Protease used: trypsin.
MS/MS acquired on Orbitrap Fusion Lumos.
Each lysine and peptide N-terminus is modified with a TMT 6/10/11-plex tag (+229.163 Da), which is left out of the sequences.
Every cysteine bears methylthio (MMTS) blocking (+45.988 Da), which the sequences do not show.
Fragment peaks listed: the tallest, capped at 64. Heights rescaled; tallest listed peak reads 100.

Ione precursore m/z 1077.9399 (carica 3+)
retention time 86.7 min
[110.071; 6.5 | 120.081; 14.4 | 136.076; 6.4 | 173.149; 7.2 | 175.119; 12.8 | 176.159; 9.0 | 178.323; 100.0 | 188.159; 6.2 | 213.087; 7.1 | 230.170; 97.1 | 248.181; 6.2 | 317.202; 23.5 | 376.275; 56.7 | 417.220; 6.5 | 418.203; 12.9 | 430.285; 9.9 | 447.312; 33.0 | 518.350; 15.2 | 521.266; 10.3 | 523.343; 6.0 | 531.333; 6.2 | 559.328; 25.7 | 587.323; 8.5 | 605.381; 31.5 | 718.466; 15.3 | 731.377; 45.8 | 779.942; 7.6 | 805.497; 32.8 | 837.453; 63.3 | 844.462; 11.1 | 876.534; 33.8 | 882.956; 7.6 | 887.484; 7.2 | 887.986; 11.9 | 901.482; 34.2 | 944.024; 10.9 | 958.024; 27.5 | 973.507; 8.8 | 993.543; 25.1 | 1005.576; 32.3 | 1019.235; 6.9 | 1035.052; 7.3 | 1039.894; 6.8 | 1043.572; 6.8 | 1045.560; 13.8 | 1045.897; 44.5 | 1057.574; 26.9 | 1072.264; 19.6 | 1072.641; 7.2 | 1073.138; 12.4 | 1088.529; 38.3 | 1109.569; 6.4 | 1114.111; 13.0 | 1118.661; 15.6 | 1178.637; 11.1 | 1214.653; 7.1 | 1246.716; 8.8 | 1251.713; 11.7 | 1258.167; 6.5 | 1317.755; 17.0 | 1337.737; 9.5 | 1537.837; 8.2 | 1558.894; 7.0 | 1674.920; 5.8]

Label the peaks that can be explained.
376.28 y1+ +K | 447.31 y2+ +A | 518.35 y3+ +A | 605.38 y4+ +S | 718.47 y5+ +L | 805.50 y6+ +S | 876.53 y7+ +A | 1005.58 y8+ +E | 1118.66 y9+ +L | 1246.72 y10+ +Q | 1317.76 y11+ +A | 1072.64 y16++ | 317.20 b1+ +S | 430.29 b2+ +L | 559.33 b3+ +E | 731.38 b5+ +GD | 844.46 b6+ +L | 973.51 b7+ +E | 1088.53 b8+ +D | 779.94 b10++ +LK | 837.45 b11++ +D | 901.48 b12++ +Q | 958.02 b13++ +I | 993.54 b14++ +A | 1057.57 b15++ +Q | 1114.11 b16++ +L | 1178.64 b17++ +E | 531.33 a3+ | 1072.26 prec-NH3+++ | 230.17 tag ion | 1073.14 y16++ isotope

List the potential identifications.
SLEGDLEDLKDQIAQLEASLSAAK - 99%

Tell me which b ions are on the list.
b1, b2, b3, b5, b6, b7, b8, b10, b11, b12, b13, b14, b15, b16 and b17.

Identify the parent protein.
Lamin-B1 (Lmnb1, P14733), residues 159 to 182.